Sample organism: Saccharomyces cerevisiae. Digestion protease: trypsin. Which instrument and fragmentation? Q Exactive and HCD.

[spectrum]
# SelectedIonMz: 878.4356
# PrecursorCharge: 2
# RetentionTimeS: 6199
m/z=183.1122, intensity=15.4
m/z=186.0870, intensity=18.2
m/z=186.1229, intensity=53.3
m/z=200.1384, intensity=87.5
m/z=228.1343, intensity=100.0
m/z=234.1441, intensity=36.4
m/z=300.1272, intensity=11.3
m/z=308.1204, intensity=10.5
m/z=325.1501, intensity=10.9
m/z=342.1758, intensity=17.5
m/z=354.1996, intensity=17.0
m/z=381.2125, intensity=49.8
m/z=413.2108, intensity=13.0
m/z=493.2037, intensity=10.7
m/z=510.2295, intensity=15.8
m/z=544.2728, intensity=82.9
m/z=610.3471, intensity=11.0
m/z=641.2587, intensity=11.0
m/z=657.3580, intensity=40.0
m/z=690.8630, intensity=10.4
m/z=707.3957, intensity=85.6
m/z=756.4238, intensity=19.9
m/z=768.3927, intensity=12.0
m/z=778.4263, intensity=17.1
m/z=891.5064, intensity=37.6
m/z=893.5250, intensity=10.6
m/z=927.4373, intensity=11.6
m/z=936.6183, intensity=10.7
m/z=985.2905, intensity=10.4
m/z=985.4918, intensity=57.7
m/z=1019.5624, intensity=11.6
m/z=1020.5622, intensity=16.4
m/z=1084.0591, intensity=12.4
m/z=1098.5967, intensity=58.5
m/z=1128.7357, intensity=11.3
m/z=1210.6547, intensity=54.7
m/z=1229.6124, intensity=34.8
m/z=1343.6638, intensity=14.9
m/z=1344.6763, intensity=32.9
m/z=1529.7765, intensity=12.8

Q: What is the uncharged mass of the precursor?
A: Taking the proton mass 1.00728 off the m/z and then multiplying by 2 gives 1754.857 Da.

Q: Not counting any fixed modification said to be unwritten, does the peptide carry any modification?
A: No modification to report.

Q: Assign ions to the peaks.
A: {"int NA": 186.09, "a2+": 200.14, "b2+": 228.13, "y2+": 234.14, "int NAN": 300.13, "b3-NH3+": 325.15, "b3+": 342.18, "y3+": 381.21, "b4+": 413.21, "b5-NH3+": 510.23, "y4+": 544.27, "b6-NH3+": 641.26, "y5+": 657.36, "y6+": 756.42, "y8+": 985.49, "y9+": 1098.60, "y10+": 1229.61, "y11+": 1343.66}

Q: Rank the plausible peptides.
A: NLNANMLNDVLYFSK (secure)

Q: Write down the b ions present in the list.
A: b2, b3 and b4.

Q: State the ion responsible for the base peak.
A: The m/z 228.1343 peak is b2+, meaning the first 2 residues (NL), charge 1+.

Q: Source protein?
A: tRNA pseudouridine synthase 4 (PUS4, P48567), residues 218 to 232.

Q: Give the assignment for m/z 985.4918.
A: Assignment for m/z 985.4918: y8+, i.e. the last 8 residues (NDVLYFSK), charge 1+.